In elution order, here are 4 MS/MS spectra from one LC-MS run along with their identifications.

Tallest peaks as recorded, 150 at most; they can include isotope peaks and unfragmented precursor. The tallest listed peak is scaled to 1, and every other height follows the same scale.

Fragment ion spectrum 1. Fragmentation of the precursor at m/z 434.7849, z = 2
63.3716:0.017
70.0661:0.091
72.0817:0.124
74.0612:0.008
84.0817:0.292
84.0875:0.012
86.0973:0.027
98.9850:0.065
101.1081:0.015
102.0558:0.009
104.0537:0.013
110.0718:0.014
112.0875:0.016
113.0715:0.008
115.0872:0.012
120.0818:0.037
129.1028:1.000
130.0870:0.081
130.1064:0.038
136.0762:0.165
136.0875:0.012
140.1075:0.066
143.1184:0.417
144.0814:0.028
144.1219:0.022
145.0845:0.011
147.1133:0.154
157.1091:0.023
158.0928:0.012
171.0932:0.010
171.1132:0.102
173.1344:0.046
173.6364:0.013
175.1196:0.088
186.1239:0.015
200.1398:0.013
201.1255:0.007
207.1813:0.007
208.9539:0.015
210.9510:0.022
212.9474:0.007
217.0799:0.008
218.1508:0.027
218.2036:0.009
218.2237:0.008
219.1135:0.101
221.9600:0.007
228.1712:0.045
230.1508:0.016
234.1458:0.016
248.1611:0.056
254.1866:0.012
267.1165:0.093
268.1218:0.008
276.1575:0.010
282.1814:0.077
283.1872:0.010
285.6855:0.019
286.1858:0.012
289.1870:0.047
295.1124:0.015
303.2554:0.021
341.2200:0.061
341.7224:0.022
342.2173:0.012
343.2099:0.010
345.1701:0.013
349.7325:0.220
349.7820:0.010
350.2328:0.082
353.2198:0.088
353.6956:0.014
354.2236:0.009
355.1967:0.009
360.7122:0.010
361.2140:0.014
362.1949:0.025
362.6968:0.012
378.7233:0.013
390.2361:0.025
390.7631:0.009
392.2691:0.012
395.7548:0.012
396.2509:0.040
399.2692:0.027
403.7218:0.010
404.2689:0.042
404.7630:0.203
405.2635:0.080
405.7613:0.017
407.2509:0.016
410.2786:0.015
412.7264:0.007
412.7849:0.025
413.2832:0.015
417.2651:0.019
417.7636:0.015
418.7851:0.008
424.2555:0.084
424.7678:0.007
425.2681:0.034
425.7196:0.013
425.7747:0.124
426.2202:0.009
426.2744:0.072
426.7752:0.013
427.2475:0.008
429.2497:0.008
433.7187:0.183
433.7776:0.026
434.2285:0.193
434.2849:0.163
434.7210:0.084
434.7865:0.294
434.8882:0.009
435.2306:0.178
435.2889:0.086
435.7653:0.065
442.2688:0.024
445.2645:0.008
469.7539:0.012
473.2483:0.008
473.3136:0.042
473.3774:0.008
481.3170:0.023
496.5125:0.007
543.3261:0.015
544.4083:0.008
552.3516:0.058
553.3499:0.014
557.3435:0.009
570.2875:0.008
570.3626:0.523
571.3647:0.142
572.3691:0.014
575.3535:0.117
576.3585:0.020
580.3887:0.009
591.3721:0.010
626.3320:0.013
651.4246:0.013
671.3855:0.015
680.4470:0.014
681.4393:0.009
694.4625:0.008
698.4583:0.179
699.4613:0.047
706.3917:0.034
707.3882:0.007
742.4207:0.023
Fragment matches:
y1-H2O+: 129.1028
y5+: 570.3626
a2+: 143.1184
precursor++: 434.7865
imm(K-NH3): 84.0817
y6++: 349.7325
y6+: 698.4583
y1+: 147.1133
y5+ 13C: 571.3647
imm(V): 72.0817
b2+: 171.1132
imm(P): 70.0661
b7-NH3++: 353.2198
precursor++ 13C: 435.2889
internal PK[+56.0262]AA: 424.2555
y6++ 13C: 350.2328
y1-NH3+: 130.0870
b3-NH3+: 282.1814
y6-NH3++: 341.2200
y6+ 13C: 699.4613
y3+: 289.1870
internal VK: 228.1712
y4+: 473.3136
y1-H2O+ 13C: 130.1064
y2+: 218.1508
y7++: 399.2692
internal KPK[+56.0262]A: 481.3170
y6-NH3++ 13C: 341.7224
a2+ 13C: 144.1219
y5++: 285.6855
internal KPK[+56.0262]: 410.2786
imm(K): 101.1081
y5+ 13C2: 572.3691
y2-H2O+: 200.1398
b6+: 651.4246
y5++ 13C: 286.1858
b3-NH3+ 13C: 283.1872
b5+: 580.3887
y2-NH3+: 201.1255
Possible peptides:
1) AVKPK[+56.0262]AAK | good, 90%

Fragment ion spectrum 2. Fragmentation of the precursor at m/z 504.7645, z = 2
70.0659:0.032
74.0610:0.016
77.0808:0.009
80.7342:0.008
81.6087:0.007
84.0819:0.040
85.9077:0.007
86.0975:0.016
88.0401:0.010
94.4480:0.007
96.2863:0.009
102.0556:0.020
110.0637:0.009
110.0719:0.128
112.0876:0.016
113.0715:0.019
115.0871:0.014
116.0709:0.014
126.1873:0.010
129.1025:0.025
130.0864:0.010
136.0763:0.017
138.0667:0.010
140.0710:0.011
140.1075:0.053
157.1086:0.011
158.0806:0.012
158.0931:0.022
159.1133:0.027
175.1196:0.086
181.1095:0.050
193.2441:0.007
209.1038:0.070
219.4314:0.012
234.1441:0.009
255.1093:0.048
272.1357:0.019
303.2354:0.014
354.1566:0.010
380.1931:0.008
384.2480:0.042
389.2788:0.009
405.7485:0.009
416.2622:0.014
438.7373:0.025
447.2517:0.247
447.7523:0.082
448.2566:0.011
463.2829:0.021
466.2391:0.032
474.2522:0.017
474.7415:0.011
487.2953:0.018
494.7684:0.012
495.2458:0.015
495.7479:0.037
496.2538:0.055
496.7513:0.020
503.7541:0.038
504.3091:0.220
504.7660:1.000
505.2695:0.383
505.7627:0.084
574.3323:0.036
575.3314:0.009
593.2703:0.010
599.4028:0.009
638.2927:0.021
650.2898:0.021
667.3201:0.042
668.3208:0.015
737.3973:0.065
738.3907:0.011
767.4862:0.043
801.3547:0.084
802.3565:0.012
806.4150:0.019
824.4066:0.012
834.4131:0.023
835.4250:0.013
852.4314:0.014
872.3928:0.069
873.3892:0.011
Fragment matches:
precursor++: 504.7660
precursor++ 13C: 505.2695
y7++: 447.2517
y1+: 175.1196
y7++ 13C: 447.7523
y6+: 737.3973
precursor-NH3++: 496.2538
b2-NH3+: 255.1093
y5+: 574.3323
y7-NH3++: 438.7373
b7+: 834.4131
y1-NH3+: 158.0931
b6+: 650.2898
precursor-NH3++ 13C: 496.7513
b2+: 272.1357
a7+: 806.4150
y4+: 487.2953
imm(Y): 136.0763
imm(R-NH3): 112.0876
y3+: 416.2622
y7++ 13C2: 448.2566
y1-H2O+: 157.1086
a1+: 88.0401
b5+: 593.2703
y5+ 13C: 575.3314
Possible peptides:
1) DRYSAGK[+56.0262]R | good, 90%
Source protein: Probable ATP-dependent RNA helicase DDX5 (DDX5, P17844)

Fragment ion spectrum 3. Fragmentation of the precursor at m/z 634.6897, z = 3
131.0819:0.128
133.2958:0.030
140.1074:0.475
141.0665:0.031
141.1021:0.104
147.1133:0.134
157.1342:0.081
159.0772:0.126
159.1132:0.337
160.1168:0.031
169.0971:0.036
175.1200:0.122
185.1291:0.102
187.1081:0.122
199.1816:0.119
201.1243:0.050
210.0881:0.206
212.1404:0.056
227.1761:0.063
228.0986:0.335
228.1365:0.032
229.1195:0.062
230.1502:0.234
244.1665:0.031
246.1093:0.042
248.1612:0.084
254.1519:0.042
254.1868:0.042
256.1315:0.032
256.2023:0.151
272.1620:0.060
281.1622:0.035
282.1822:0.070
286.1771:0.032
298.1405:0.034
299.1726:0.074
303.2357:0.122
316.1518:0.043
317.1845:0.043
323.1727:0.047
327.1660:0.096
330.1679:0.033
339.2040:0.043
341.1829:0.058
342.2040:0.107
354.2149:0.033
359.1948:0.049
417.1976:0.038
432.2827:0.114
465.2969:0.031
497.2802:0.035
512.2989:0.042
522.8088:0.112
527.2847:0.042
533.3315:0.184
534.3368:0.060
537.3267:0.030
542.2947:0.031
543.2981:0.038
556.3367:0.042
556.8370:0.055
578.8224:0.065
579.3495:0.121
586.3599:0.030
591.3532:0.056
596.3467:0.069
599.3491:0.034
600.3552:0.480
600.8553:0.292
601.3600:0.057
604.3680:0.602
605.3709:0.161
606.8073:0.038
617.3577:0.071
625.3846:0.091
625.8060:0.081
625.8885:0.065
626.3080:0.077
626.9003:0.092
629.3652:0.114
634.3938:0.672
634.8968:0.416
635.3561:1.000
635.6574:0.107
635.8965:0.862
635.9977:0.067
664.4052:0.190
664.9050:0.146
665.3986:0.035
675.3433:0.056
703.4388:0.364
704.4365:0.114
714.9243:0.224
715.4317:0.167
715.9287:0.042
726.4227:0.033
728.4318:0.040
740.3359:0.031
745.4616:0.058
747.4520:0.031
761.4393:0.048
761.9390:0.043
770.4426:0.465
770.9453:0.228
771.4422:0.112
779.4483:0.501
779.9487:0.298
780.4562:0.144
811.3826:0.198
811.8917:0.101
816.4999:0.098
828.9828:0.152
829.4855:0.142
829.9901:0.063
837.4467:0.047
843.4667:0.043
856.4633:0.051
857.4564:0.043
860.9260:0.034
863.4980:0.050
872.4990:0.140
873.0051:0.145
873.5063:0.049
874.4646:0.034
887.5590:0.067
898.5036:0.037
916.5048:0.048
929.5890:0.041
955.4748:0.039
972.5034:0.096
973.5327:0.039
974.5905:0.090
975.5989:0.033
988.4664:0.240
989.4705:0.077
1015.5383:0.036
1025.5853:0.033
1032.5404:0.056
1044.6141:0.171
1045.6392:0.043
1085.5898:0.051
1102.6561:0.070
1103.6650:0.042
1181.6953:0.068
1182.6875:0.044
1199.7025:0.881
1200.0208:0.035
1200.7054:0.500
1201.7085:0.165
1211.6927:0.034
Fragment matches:
y11+: 1199.7025
y5+: 604.3680
y14++: 779.4483
y11+ 13C: 1200.7054
y11++: 600.3552
y14-H2O++: 770.4426
y6+: 703.4388
internal SV-CO: 159.1132
b3-H2O+: 228.0986
y14++ 13C: 779.9487
y11++ 13C: 600.8553
y2-H2O+: 230.1502
y14-H2O++ 13C: 770.9453
y13++: 714.9243
y12++: 664.4052
y4+: 533.3315
y13++ 13C: 715.4317
y11+ 13C2: 1201.7085
y5+ 13C: 605.3709
y15++: 828.9828
y12++ 13C: 664.9050
y16++ 13C: 873.0051
y14++ 13C2: 780.4562
y15++ 13C: 829.4855
y16++: 872.4990
y1+: 147.1133
a2+: 131.0819
b2+: 159.0772
internal SV: 187.1081
y6+ 13C: 704.4365
y3+: 432.2827
y14-H2O++ 13C2: 771.4422
b4-H2O+: 327.1660
y8+: 974.5905
y2+: 248.1612
y10+: 1102.6561
y11-H2O+: 1181.6953
y7+: 887.5590
y15++ 13C2: 829.9901
internal VE: 229.1195
internal SK[+56.0262]: 272.1620
y4+ 13C: 534.3368
internal ETK-H2O: 341.1829
y11++ 13C2: 601.3600
y11-H2O++: 591.3532
y16-H2O++: 863.4980
internal VE-CO: 201.1243
y16++ 13C2: 873.5063
internal ETK: 359.1948
internal SVE: 316.1518
b3+: 246.1093
internal SK[+56.0262]-H2O: 254.1519
y10+ 13C: 1103.6650
y13++ 13C2: 715.9287
internal SVET: 417.1976
internal SV-H2O: 169.0971
internal SVE-H2O: 298.1405
internal VET: 330.1679
internal KPGA: 354.2149
y8+ 13C: 975.5989
internal TK[+56.0262]: 286.1771
internal SK[+56.0262]-CO: 244.1665
internal SV-CO 13C: 160.1168
b2-H2O+: 141.0665
y5-H2O+: 586.3599
Possible peptides:
1) ASSVETKPGASK[+56.0262]VATK[+56.0262]TK | good, 90%
Source protein: Histone H1.1 (H1-1, Q02539)

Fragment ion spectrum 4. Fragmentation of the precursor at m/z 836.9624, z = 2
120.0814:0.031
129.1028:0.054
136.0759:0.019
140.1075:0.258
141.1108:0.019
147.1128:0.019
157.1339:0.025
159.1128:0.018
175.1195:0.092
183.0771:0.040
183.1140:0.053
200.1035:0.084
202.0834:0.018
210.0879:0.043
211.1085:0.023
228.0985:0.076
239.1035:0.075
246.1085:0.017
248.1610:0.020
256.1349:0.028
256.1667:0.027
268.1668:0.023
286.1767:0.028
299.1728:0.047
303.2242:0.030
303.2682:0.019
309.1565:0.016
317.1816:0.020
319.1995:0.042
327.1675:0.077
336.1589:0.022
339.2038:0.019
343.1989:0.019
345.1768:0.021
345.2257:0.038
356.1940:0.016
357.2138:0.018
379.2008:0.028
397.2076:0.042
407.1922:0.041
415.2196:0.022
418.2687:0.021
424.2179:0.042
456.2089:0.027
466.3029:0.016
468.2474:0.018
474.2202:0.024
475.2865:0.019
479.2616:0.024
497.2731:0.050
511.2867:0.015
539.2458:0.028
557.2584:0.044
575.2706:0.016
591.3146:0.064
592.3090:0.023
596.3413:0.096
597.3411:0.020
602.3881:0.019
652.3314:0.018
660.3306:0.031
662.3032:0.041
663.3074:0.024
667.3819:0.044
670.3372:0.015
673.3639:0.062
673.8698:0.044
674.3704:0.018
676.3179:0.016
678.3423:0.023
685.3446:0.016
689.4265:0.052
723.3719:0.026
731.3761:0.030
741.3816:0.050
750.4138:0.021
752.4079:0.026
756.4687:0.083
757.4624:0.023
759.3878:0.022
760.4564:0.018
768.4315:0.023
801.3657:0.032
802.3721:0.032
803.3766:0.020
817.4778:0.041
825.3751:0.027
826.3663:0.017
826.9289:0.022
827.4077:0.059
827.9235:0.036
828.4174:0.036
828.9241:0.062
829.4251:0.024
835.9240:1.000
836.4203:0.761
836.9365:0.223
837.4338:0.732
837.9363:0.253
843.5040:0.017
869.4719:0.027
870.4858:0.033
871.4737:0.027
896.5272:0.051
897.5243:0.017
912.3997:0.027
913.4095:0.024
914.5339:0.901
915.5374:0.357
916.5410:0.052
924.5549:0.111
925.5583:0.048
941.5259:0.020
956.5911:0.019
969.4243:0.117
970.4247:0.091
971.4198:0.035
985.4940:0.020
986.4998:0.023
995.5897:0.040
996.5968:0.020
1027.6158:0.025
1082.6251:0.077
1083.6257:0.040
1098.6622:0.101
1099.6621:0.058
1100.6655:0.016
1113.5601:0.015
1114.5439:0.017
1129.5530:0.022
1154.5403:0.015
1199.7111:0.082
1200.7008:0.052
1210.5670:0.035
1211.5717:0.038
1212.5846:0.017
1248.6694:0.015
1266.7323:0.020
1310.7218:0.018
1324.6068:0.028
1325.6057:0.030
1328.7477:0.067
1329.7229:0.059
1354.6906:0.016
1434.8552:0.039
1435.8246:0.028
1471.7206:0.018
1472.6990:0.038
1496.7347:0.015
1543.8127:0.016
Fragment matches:
y9+: 914.5339
y9+ 13C: 915.5374
y10+: 1098.6622
internal PGASK[+56.0262]V: 596.3413
y11+: 1199.7111
b4-H2O+: 327.1675
b3-H2O+: 228.0985
y12+: 1328.7477
y10+ 13C: 1099.6621
y1-H2O+: 129.1028
y6+: 689.4265
y9+ 13C2: 916.5410
y9-H2O+: 896.5272
internal PGASK[+56.0262]: 497.2731
b7-H2O+: 741.3816
b6-H2O+: 557.2584
internal ETK[+56.0262]-H2O: 397.2076
y3+: 319.1995
y8+: 817.4778
b5-H2O+: 456.2089
b5+: 474.2202
b7+: 759.3878
internal ETK[+56.0262]: 415.2196
b4+: 345.1768
y4+: 418.2687
y2+: 248.1610
internal PGASK[+56.0262]V 13C: 597.3411
a4+: 317.1816
internal K[+56.0262]PG: 339.2038
internal ASK[+56.0262]: 343.1989
y5+: 602.3881
y1+: 147.1128
y7+: 760.4564
y12-H2O+: 1310.7218
b3+: 246.1085
y9-H2O+ 13C: 897.5243
y10+ 13C2: 1100.6655
b6+: 575.2706
Possible peptides:
1) ASSVETK[+56.0262]PGASK[+56.0262]VATK | good, 90%
Source protein: Histone H1.1 (H1-1, Q02539)

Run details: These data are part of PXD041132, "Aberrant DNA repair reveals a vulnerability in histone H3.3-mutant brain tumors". The origin of the sample is Homo sapiens. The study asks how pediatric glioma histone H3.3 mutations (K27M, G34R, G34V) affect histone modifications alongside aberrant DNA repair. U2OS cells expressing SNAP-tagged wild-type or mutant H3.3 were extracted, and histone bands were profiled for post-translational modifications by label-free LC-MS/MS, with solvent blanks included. Sample conditions: strain: U2OS; material: cells (histone gel bands from total extract). Protease: trypsin. Measured on Q Exactive HF (HCD).